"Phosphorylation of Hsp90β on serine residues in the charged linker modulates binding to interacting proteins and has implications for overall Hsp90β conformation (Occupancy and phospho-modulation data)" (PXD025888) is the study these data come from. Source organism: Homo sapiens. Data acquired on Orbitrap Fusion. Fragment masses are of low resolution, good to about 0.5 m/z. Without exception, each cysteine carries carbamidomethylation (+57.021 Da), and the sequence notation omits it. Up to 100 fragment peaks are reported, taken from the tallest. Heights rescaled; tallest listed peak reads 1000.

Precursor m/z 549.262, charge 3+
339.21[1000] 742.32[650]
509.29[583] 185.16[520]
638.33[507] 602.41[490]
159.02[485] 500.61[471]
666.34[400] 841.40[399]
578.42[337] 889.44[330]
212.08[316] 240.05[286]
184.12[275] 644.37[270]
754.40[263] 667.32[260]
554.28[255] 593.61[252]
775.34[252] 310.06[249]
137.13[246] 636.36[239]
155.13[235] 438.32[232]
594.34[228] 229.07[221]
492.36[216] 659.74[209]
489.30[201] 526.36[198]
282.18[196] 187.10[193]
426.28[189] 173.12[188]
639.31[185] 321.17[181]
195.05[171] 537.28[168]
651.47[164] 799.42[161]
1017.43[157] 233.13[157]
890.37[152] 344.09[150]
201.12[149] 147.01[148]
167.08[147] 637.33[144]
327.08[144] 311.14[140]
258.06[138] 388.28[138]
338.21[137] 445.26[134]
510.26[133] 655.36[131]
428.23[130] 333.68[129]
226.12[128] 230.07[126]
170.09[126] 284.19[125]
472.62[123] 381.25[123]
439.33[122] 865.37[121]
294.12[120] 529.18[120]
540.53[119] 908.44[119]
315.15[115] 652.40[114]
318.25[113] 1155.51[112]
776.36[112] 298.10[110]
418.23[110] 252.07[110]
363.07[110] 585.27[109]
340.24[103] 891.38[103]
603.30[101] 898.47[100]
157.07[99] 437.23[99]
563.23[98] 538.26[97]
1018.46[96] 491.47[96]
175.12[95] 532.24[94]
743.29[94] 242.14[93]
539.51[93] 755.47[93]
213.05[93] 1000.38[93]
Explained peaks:
imm. W	159.02
y1-H2O	167.08
y1	185.16
a2	201.12
b2-NH3	212.08
b2	229.07
y2	242.14
y3-H2O	321.17
b3-NH3	327.08
y3	339.21
b3	344.09
y7 2+	388.28
y4	438.32
y8 2+	445.26
y5	509.29
y5 isotope	510.26
y10 2+	602.41
y6	638.33
y6 isotope	639.31
y7	775.34
y7 isotope	776.36
y8	889.44
y8 isotope	890.37
y9	1017.43
y9 isotope	1018.46
Peptide matches:
  NNDVWQNHEAVPGR[+10.0083] | secure
Modified residues: a heavy SILAC label on R14; Formula: C63[13C]6H102N20[15N]4O23; Calculated monoisotopic mass: 1644.7632 Da; Matched intensity: 35%; From protein: Golgi integral membrane protein 4 (GOLIM4, O00461); Protein's organism: Homo sapiens; Precursor neutral mass: 1644.764 Da; Order taken from the database: none